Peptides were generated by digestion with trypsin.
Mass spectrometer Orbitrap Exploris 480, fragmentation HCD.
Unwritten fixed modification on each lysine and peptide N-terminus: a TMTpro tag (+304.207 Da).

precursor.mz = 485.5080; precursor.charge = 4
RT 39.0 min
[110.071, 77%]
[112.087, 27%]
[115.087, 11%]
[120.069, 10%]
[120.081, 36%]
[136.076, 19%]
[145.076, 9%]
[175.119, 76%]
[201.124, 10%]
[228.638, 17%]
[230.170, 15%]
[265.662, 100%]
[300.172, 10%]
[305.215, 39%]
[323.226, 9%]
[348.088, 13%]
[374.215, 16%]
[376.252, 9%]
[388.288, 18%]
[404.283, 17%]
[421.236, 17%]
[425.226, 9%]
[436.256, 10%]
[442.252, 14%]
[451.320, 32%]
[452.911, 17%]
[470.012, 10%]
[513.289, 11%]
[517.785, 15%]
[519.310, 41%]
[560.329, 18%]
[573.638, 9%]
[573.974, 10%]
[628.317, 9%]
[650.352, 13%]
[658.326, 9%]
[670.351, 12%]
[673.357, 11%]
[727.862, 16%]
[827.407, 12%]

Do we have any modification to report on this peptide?
Yes, namely oxidation on M8.

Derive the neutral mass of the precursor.
1938.003 Da, where the mass equals 4 times (m/z − 1.00728).

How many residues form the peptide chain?
It has 13 residues.

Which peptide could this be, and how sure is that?
1. VDMLRDIM[Oxidation]DAQRR: 99%

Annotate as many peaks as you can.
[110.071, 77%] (?)
[112.087, 27%] (R-NH3 immonium)
[115.087, 11%] (?)
[120.069, 10%] (?)
[120.081, 36%] (?)
[136.076, 19%] (?)
[145.076, 9%] (?)
[175.119, 76%] (y1)
[201.124, 10%] (?)
[228.638, 17%] (?)
[230.170, 15%] (?)
[265.662, 100%] (y4++)
[300.172, 10%] (?)
[305.215, 39%] (cleaved tag)
[323.226, 9%] (?)
[348.088, 13%] (?)
[374.215, 16%] (?)
[376.252, 9%] (?)
[388.288, 18%] (?)
[404.283, 17%] (b1)
[421.236, 17%] (?)
[425.226, 9%] (?)
[436.256, 10%] (?)
[442.252, 14%] (y3-NH3)
[451.320, 32%] (?)
[452.911, 17%] (?)
[470.012, 10%] (?)
[513.289, 11%] (y4-NH3)
[517.785, 15%] (b6++)
[519.310, 41%] (b2)
[560.329, 18%] (?)
[573.638, 9%] (?)
[573.974, 10%] (?)
[628.317, 9%] (y5-NH3)
[650.352, 13%] (b3)
[658.326, 9%] (?)
[670.351, 12%] (?)
[673.357, 11%] (?)
[727.862, 16%] (?)
[827.407, 12%] (?)